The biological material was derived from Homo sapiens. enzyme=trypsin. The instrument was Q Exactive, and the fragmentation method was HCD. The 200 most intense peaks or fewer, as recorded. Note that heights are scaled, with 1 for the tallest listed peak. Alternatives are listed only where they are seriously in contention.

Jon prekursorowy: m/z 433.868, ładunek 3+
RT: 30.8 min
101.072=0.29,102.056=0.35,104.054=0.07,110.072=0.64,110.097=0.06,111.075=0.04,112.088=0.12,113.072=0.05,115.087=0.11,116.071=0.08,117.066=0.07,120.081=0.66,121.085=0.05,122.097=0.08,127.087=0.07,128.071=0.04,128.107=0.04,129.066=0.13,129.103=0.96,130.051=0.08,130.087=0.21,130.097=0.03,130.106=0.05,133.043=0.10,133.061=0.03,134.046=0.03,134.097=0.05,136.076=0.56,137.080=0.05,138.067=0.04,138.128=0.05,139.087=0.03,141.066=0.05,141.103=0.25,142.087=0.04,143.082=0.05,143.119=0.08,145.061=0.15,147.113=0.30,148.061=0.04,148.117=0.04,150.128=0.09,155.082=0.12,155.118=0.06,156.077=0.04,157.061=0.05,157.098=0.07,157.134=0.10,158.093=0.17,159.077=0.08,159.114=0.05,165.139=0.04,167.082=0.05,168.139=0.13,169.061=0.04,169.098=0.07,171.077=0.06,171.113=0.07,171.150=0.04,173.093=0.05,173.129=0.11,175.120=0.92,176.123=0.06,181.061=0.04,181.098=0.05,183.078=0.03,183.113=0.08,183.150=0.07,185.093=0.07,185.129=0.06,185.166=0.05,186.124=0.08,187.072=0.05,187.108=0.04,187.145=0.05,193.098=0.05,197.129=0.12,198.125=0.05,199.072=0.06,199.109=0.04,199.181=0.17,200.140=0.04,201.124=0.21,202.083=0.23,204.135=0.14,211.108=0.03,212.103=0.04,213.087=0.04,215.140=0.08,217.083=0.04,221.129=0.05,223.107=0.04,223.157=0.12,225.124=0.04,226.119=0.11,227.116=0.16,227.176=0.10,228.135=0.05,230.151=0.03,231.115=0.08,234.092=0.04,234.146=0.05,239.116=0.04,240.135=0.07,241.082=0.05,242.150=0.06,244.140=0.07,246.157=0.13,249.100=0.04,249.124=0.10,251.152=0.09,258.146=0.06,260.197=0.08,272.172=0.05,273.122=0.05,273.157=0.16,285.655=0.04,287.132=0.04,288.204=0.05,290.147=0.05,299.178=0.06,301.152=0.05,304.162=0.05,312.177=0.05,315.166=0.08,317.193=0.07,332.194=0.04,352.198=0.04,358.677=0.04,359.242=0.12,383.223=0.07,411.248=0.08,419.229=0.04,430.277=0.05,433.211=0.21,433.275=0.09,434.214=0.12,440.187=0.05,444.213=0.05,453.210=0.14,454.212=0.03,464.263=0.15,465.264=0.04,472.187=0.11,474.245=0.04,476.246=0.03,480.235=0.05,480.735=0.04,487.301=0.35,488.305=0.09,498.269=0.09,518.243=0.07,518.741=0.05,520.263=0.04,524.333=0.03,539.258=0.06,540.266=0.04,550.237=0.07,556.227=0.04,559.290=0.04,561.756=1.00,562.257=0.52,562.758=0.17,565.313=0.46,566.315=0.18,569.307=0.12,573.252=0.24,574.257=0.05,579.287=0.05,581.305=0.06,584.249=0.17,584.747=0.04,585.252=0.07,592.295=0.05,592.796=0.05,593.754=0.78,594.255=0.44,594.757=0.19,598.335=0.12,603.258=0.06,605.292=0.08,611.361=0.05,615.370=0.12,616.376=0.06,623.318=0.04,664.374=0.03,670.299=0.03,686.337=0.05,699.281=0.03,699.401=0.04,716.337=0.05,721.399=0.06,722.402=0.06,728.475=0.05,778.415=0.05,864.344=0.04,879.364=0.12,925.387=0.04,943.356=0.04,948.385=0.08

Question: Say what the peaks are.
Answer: 175.120 [y1] | 290.147 [y2] | 453.210 [y3] | 584.249 [y4] | 699.281 [y5] | 472.187 [y7^2] | 550.237 [y8^2] | 593.754 [y9^2] | 201.124 [b2] | 716.337 [b6] | 358.677 [b6^2] | 158.093 [y1-17] | 273.122 [y2-17] | 879.364 [y7-64] | 440.187 [y7-64^2] | 561.756 [y9-64^2] | 183.113 [b2-18] | 173.129 [a2] | 104.054 [Imm-M] | 112.088 [Imm-R-17] | 136.076 [Imm-Y] | 137.080 [Imm-Y iso1] | 176.123 [y1 iso1] | 454.212 [y3 iso1] | 562.257 [y9-64^2 iso1] | 562.758 [y9-64^2 iso2] | 585.252 [y4 iso1] | 594.255 [y9^2 iso1] | 594.757 [y9^2 iso2]

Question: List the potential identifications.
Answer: ISRPM(+15.99)DMYDR
Match confidence: 90%
Not ruled out: ISRPMDM(+15.99)YDR (confidence 5%)

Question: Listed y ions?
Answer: y1, y2, y3, y4, y5, y7, y8 and y9.

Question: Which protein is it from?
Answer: YLP motif-containing protein 1 (YLPM1, P49750), residues 1293 to 1302.

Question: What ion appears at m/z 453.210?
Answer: m/z: 453.210 | Ion: y3 | Description: the last 3 residues (YDR), charge 1+

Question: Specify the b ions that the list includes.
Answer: b2 and b6.